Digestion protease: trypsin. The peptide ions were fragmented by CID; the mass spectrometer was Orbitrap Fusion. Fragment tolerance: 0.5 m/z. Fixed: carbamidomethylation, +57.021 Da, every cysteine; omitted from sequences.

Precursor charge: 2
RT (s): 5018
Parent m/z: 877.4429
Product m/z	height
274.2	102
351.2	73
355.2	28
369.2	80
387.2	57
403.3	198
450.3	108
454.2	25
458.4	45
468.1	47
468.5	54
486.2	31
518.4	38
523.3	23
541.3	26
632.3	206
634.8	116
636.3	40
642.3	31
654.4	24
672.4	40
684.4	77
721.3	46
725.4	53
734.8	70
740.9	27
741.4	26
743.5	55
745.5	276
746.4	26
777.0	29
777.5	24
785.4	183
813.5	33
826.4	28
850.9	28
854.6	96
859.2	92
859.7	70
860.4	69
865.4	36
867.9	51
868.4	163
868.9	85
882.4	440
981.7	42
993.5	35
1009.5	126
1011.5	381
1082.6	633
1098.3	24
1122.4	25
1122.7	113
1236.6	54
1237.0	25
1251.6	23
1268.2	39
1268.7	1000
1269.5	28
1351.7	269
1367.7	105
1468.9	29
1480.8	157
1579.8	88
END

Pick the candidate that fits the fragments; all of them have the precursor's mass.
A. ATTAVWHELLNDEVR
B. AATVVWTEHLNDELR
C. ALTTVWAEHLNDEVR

ALTTVWAEHLNDEVR, candidate C. Matching the b and y ions to the spectrum gives 12 for A, 1 for B and 27 for C.

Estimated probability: 99%
Matched peaks: 274.2 (y2), 403.3 (y3), 518.4 (y4), 632.3 (y5), 745.5 (y6), 882.4 (y7), 1011.5 (y8), 1082.6 (y9), 1268.7 (y10), 634.8 (y10++), 1367.7 (y11), 684.4 (y11++), 1468.9 (y12), 734.8 (y12++), 785.4 (y13++), 387.2 (b4), 486.2 (b5), 672.4 (b6), 743.5 (b7), 1009.5 (b9), 1122.7 (b10), 1236.6 (b11), 1351.7 (b12), 1480.8 (b13), 1579.8 (b14), 865.4 (y7-NH3), 993.5 (y8-H2O), 1251.6 (y10-NH3), 369.2 (b4-H2O), 654.4 (b6-H2O), 725.4 (b7-H2O), 854.6 (b8-H2O), 458.4 (a5), 868.4 (parent-H2O++), 746.4 (y6 isotope), 1269.5 (y10 isotope)